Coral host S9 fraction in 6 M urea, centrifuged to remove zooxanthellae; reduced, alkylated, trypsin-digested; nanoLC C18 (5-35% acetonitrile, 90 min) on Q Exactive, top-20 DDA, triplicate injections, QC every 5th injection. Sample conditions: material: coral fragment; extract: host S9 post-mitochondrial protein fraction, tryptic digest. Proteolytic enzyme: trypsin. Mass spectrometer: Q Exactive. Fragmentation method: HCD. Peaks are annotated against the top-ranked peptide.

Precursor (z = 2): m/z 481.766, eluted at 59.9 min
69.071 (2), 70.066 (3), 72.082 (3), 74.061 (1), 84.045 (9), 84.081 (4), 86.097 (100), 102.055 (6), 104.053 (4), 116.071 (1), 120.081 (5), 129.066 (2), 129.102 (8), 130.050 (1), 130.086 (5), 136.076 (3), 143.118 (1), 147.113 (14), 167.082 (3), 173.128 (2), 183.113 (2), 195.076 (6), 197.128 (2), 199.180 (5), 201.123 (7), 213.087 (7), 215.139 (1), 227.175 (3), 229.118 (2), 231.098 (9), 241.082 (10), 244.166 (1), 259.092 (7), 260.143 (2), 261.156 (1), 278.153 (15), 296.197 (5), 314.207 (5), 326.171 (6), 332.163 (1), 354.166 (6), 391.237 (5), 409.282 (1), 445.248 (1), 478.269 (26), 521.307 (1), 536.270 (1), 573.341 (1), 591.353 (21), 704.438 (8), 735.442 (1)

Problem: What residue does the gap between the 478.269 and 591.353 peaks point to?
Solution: They sit 113.084 apart, and that matches leucine or isoleucine (L/I) (residue mass 113.084).

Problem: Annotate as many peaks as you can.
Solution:
| m/z | ion |
|---|---|
| 84.045 | imm. E-H2O |
| 84.081 | imm. K-NH3 |
| 86.097 | imm. L/I |
| 102.055 | a1 |
| 104.053 | imm. M |
| 129.102 | y1-H2O |
| 130.086 | y1-NH3 |
| 147.113 | y1 |
| 173.128 | internal LS-CO |
| 183.113 | internal LS-H2O |
| 199.180 | internal IL-CO |
| 201.123 | internal LS |
| 227.175 | internal IL |
| 231.098 | a2 |
| 241.082 | b2-H2O |
| 259.092 | b2 |
| 260.143 | y2-H2O |
| 278.153 | y2 |
| 296.197 | internal ILS-H2O |
| 314.207 | internal ILS |
| 332.163 | internal SLM |
| 354.166 | b3-H2O |
| 391.237 | y3 |
| 445.248 | internal LSLM |
| 478.269 | y4 |
| 573.341 | y5-H2O |
| 591.353 | y5 |
| 704.438 | y6 |

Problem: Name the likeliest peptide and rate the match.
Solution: EEILSLMK
Confidence in the match: 99%
Competing matches: none

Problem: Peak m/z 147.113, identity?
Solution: Ion: y1. m/z: 147.113. Corresponds to the last residue (K), charge 1+.

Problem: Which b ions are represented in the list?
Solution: b2.

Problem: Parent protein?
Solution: Prosaposin (PLOB_00025378, A0ABN8MRT2), residues 292 to 299.

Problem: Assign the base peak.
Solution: For m/z 86.097, the assignment is imm. L/I: the immonium ion of leucine or isoleucine.